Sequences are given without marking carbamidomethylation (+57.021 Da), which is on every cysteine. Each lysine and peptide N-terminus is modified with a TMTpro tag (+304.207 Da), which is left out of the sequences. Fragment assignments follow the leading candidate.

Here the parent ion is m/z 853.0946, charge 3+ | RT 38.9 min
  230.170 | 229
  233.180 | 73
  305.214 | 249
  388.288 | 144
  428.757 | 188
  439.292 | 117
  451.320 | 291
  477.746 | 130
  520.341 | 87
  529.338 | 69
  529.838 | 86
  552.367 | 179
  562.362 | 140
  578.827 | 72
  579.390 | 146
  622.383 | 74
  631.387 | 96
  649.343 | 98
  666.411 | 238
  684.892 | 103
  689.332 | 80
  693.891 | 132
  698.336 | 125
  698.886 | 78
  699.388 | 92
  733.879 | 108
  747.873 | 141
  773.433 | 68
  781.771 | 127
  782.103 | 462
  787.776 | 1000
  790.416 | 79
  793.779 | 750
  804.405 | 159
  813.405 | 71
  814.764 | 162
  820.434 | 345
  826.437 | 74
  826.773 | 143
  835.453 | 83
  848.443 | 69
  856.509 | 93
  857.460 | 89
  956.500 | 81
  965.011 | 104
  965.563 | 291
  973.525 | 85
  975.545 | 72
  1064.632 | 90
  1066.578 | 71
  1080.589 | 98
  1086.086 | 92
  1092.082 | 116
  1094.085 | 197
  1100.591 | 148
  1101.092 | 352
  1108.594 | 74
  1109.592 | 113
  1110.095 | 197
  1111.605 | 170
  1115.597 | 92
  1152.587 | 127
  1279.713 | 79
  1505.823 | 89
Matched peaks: 451.320 (y1 +K); 552.367 (y2 +T); 666.411 (y3 +N); 965.563 (y6 +IGE); 1064.632 (y7 +V); 1279.713 (y9 +SQ); 1505.823 (y11 +PE); 562.362 (b2 +TR); 835.453 (y5-NH3); 631.387 (b3-H3PO4); 477.746 (b5-H3PO4++); 698.336 (b9-H3PO4++); 747.873 (b10-H3PO4++); 804.405 (b11-H3PO4++); 820.434 (parent-H3PO4+++); 305.214 (intact tag)
Assignment: TRS(+79.97)RS(+79.97)PESQVIGENTK (confidence 0.75); alternatively T(+79.97)RSRS(+79.97)PESQVIGENTK (confidence 0.20)
The doubt is over which residue is modified.
Protein's organism: Homo sapiens; Neutral mass: 2556.262 Da

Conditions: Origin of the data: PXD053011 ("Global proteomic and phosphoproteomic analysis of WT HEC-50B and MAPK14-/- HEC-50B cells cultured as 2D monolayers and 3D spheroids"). Sample organism: Homo sapiens. Experimental condition: strain: HEC-50B; material: cells; time: 12 days culture; extract: phosphopeptides (Fe-NTA enrichment); mixed conditions: wild type and MAPK14 knockout, 2D monolayer and 3D spheroid; fraction: 2. Protease used: trypsin. Spectra from Orbitrap Exploris 480, fragmentation method HCD.